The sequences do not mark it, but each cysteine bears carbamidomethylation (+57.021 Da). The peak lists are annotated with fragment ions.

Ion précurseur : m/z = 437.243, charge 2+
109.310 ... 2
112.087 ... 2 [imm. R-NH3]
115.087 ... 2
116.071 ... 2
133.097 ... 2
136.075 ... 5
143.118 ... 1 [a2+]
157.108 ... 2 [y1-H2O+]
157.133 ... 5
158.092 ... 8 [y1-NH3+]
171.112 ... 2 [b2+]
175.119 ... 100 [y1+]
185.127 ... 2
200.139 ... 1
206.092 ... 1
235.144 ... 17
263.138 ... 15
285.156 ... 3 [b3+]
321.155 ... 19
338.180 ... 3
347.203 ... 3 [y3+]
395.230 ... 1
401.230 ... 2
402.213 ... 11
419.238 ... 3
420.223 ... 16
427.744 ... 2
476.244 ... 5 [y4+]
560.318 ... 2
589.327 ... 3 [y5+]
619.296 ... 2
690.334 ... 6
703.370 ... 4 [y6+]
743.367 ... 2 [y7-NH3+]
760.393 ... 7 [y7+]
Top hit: LGNLETAR
Conf.: 99%
Modifications: none | Chemical formula: C36H64N12O13 | Calculated mass: 872.4716 Da | Bonds covered: 6 of 7 | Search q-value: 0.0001 | Stretches of unproven order: T6-A7

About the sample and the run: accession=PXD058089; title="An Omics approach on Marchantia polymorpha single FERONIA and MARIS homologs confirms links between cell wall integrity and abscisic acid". The sample originates from Marchantia polymorpha. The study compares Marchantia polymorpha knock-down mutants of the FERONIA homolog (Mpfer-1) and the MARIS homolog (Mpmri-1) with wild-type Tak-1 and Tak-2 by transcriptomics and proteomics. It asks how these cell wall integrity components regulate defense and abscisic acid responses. Recorded for this sample: run type: fraction series; material: thallus with rhizoids; pooled conditions: Tak-1, Tak-2, Mpfer-1, Mpmri-1; extract: strong cation exchange fractionation; fraction: SCX fraction 7. Proteolysis: trypsin. Peptides were fragmented with HCD and the spectra were recorded on Q Exactive Plus.